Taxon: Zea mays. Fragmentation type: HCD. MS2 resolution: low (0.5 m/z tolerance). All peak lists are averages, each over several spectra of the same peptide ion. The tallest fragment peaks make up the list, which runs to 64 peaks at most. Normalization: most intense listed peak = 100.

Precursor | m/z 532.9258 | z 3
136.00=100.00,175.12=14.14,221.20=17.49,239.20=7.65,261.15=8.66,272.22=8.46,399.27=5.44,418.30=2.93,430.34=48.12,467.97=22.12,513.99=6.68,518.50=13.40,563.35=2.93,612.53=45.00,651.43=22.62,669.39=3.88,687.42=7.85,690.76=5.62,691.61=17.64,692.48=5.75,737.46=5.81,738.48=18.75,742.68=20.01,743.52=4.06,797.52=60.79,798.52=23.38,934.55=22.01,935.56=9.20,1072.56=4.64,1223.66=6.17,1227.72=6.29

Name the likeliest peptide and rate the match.
LPYGMTHFGYPTGR
Probability correct: 99%

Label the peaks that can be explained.
136.00 -> immonium Y | 797.52 -> y7 | 430.34 -> y4 | 612.53 -> y11++ | 798.52 -> y7 iso1 | 467.97 -> y8++ | 934.55 -> y8 | 742.68 -> y13++ | 175.12 -> y1 | 518.50 -> y9++ | 935.56 -> y8 iso1 | 1223.66 -> y11 | 399.27 -> y7++

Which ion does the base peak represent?
The peak at m/z 136.00 is the ion immonium Y, which here means the immonium ion of tyrosine.

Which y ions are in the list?
y1, y4, y7, y8, y9, y11 and y13.

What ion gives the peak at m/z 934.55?
The ion at m/z 934.55 is y8, corresponding to the last 8 residues (HFGYPTGR), charge 1+.